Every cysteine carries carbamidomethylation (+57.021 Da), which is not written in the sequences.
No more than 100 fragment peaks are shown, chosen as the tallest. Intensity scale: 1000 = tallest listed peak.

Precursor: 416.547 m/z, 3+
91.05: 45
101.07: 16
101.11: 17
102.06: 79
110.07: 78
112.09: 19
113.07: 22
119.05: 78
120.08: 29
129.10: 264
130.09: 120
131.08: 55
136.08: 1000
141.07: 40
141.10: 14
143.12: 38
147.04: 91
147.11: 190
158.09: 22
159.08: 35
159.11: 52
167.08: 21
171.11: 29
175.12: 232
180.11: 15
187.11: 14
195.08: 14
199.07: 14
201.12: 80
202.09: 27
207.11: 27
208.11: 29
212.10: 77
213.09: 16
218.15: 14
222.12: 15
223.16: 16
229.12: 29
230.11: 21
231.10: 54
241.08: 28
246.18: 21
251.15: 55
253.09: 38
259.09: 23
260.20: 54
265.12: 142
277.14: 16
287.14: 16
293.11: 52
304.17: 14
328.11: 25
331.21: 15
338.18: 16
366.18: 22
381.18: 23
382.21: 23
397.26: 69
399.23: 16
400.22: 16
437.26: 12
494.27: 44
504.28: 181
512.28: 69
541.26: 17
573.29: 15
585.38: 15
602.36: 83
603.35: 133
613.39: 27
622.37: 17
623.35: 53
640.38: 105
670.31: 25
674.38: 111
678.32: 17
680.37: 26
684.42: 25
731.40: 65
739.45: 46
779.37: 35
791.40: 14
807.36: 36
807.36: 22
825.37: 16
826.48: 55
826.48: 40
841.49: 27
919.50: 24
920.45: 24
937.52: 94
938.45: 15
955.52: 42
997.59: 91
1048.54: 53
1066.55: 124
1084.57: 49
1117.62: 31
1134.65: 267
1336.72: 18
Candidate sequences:
1) YEESVKDHLK, probability 0.99
Molecular formula: C55H86N14O19
Monoisotopic mass: 1246.6194 Da
Cleavages seen: 9 of 9
From protein: Ketol-acid reductoisomerase (NADP(+)) (ilvC, A0ABY3YYL1)
Protein's organism: Streptomyces rimosus
Neutral mass: 1246.619 Da
Peptide ends: one end was not made by the enzyme
Ions assigned: 147.11 = y1, 260.20 = y2, 397.26 = y3, 512.28 = y4, 640.38 = y5, 739.45 = y6, 826.48 = y7, 955.52 = y8, 1084.57 = y9, 293.11 = b2, 129.10 = y1-H2O, 130.09 = y1-NH3, 494.27 = y4-H2O, 622.37 = y5-H2O, 623.35 = y5-NH3, 937.52 = y8-H2O, 1066.55 = y9-H2O, 265.12 = a2, 159.11 = int. SV-CO, 187.11 = int. SV, 223.16 = int. HL-CO, 231.10 = int. EE-CO, 241.08 = int. EE-H2O, 251.15 = int. HL, 253.09 = int. DH, 259.09 = int. EE, 366.18 = int. DHL, 101.11 = immonium K, 102.06 = immonium E, 110.07 = immonium H, 136.08 = immonium Y

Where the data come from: Organism of origin: Streptomyces rimosus subsp. rimosus. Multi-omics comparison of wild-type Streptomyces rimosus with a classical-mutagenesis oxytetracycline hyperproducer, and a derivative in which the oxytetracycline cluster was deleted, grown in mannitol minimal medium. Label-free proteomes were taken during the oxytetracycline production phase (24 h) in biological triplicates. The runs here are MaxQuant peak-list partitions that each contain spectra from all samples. Sample details: material: cells. Digest: trypsin. The mass spectrometer used for acquisition was Q Exactive HF. The peak lists were processed by MaxQuant, which moves fragments of known charge to their 1+ m/z.